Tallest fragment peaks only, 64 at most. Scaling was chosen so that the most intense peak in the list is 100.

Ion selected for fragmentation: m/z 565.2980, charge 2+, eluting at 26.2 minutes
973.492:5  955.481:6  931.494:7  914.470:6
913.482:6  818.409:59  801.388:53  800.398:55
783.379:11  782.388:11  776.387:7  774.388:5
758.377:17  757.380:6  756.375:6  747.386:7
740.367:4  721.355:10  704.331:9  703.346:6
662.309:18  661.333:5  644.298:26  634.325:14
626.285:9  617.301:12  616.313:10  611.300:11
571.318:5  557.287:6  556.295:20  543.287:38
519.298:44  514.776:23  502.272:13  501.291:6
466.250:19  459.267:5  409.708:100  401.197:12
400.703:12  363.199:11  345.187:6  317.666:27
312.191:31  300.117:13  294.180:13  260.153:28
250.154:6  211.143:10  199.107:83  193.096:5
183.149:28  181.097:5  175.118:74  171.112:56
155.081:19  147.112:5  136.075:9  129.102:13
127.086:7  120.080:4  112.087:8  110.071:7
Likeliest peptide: TPIPSDSTRR
Estimated confidence: 0.99
PTMs: none
Chemical formula: C46H80N16O17
Calculated monoisotopic mass: 1128.5887 Da
Source protein: Small ribosomal subunit protein uS11 (RPS14, P62263)
Protein's organism: Homo sapiens
Observed mass: 1128.581 Da
Termini: one end was not made by the enzyme
Order not shown by the fragments: S7-R9
Peak labels: 175.118 -> y1 | 519.298 -> y4 | 634.325 -> y5 | 317.666 -> y5^2 | 721.355 -> y6 | 818.409 -> y7 | 409.708 -> y7^2 | 931.494 -> y8 | 466.250 -> y8^2 | 514.776 -> y9^2 | 199.107 -> b2 | 312.191 -> b3 | 611.300 -> b6 | 955.481 -> b9 | 501.291 -> y4-18 | 502.272 -> y4-17 | 616.313 -> y5-18 | 617.301 -> y5-17 | 703.346 -> y6-18 | 704.331 -> y6-17 | 800.398 -> y7-18 | 801.388 -> y7-17 | 400.703 -> y7-18^2 | 401.197 -> y7-17^2 | 913.482 -> y8-18 | 914.470 -> y8-17 | 181.097 -> b2-18 | 294.180 -> b3-18 | 171.112 -> a2 | 556.295 -> precursor-18^2 | 183.149 -> internal PI-28 | 211.143 -> internal PI | 300.117 -> internal PSD | 345.187 -> internal STR | 644.298 -> internal PSDSTR | 112.087 -> imm. R-17

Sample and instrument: The sample originates from Homo sapiens. RIPA lysis, anti-FLAG M2 bead immunoprecipitation, FASP trypsin digestion; nanoLC (C18, 60 min gradient) on Orbitrap Exploris 480 with FAIMS (-40/-60 V), DDA HCD, label-free. Sample conditions: strain: A549; material: cell lysate immunoprecipitate; genotype: FGFR3 overexpression; extract: anti-FLAG immunoprecipitation. The digesting enzyme was trypsin. Recorded with HCD fragmentation (instrument: Orbitrap Exploris 480).